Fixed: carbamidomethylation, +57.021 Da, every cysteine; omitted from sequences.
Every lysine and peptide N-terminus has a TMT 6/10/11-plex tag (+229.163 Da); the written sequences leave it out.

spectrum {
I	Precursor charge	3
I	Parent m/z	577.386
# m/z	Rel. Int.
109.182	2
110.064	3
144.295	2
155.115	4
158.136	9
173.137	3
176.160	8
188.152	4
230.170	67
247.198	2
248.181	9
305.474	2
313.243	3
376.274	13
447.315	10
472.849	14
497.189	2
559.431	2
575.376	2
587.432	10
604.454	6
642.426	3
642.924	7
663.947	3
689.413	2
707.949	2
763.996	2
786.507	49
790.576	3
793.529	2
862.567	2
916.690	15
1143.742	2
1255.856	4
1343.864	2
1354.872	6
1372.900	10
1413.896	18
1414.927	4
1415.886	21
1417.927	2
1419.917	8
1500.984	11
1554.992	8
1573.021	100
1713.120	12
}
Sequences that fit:
1) KKPNQAK [0.99]
Mods: only the fixed ones
Elemental formula: C67[13C]16H144N16[15N]4O18
Cleavages seen: 6 of 6
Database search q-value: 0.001
Source protein: ADP-ribosylation factor GTPase-activating protein 3 (ARFGAP3, Q9NP61)
Residues: 216-222
Organism: Homo sapiens
Annotation: 230.170 tag ion; 376.274 y1+; 447.315 y2+; 472.849 b2++; 559.431 a1+; 575.376 y3+; 587.432 b1+; 642.426 b5++; 689.413 y4+; 916.690 a2+; 1143.742 y6+; 1354.872 b6+

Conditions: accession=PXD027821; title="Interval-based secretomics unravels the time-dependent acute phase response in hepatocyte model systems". The biological material was derived from Homo sapiens. Secretomes dried, processed by SP3, digested with trypsin/LysC, TMT-labelled, pooled, high-pH reversed-phase fractionated into 8 fractions; nanoLC C18 50 cm, DDA on Q Exactive Plus or Orbitrap Fusion Lumos. The sample: material: secretome (cell culture supernatant). Digestion protease: trypsin.